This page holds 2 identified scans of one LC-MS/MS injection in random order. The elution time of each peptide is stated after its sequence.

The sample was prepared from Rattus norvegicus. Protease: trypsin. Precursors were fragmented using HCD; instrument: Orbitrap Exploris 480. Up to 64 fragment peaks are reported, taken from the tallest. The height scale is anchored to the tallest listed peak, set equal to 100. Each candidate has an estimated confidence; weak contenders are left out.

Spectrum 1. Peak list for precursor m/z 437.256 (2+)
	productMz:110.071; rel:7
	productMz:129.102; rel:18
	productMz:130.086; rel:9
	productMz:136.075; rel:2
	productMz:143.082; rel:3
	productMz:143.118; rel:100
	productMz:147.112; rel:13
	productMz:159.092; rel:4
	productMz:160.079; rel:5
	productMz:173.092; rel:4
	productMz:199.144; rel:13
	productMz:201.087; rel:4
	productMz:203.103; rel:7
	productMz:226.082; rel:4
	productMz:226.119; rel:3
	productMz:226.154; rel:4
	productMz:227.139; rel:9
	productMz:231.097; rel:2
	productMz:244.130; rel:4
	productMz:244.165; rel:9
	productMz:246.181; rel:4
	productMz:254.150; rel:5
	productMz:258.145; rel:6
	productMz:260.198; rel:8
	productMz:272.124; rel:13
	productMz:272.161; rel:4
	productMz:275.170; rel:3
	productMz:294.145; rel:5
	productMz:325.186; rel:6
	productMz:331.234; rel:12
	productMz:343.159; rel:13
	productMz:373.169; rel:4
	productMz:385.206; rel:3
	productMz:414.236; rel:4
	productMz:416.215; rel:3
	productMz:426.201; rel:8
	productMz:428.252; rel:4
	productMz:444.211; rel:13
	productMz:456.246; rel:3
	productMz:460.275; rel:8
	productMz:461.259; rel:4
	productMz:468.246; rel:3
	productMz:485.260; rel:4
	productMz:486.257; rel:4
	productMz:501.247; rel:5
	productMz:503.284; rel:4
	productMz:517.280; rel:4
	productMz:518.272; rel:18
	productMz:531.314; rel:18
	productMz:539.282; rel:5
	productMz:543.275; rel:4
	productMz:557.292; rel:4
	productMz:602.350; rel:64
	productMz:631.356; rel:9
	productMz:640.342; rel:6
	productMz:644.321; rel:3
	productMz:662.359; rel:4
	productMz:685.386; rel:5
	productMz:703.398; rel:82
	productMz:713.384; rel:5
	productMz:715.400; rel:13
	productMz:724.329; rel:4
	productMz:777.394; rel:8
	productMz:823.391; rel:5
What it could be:
- (cam)-ITAAEALK: strong, 85%
- another sequence or form: very weak, 15%
Assigned peaks:
mz,ion
143.118,a1
703.398,y7
602.350,y6
129.102,y1-H2O
531.314,y5
343.159,int. AAEA
147.112,y1
272.124,int. AAE
331.234,y3
244.165,a2
130.086,y1-NH3
460.275,y4
260.198,y2
325.186,b3-H2O
254.150,b2-H2O
685.386,y7-H2O
272.161,b2
414.236,b4
244.130,int. TAA
373.169,int. TAAE
428.252,precursor-H2O++
201.087,int. AE
543.275,b5
173.092,int. TA
143.082,int. AA
385.206,int. AEAL
226.119,int. TAA-H2O
RT (min): 25.8

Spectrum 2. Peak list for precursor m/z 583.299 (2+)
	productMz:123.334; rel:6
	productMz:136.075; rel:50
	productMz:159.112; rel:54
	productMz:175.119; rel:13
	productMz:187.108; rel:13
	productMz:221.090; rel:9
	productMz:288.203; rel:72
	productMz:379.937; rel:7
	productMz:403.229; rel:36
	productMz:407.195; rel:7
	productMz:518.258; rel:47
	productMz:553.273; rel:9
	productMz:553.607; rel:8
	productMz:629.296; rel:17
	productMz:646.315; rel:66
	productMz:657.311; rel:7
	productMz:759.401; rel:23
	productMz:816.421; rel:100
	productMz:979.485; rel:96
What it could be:
- SVYGLQN(deam)DIR: very strong, 99%
Assigned peaks:
mz,ion
816.421,y7
979.485,y8
288.203,y2
646.315,y5
159.112,a2
136.075,Y immonium
518.258,y4
403.229,y3
759.401,y6
175.119,y1
187.108,b2
221.090,int. YG
407.195,b4
RT (min): 46.2